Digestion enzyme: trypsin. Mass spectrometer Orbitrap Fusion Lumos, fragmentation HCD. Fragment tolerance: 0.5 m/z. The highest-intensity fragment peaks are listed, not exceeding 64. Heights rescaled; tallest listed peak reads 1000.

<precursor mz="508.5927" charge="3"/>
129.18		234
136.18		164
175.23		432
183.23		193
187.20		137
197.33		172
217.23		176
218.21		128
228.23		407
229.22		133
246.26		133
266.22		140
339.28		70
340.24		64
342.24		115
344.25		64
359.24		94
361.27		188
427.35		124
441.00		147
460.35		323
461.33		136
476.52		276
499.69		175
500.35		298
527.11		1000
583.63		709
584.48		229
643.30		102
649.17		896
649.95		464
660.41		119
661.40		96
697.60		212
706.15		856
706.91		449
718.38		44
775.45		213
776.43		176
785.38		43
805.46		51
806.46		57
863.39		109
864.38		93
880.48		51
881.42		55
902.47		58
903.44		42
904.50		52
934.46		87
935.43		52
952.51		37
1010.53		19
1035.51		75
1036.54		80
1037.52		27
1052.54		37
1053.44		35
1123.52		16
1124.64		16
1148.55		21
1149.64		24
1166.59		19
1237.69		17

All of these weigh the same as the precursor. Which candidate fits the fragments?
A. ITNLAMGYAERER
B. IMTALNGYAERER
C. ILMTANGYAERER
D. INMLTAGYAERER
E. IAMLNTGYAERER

D, INMLTAGYAERER. Matches (b and y ions) = 8 for A, 8 for B, 11 for C, 15 for D and 8 for E.

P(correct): 99%
Peaks accounted for:
y1: 175.23
y3: 460.35
y5: 660.41
y7: 880.48
y7++: 441.00
y8++: 476.52
y9: 1052.54
y9++: 527.11
y10++: 583.63
y11++: 649.17
y12++: 706.15
b2: 228.23
b3: 359.24
y5-NH3: 643.30
y6-H2O: 805.46
y6-NH3: 806.46
y7-NH3: 863.39
y8-NH3: 934.46
y9-NH3: 1035.51
y10-NH3: 1148.55
b3-NH3 or b7-H2O++: 342.24
Imm-Y: 136.18
y3 isotope: 461.33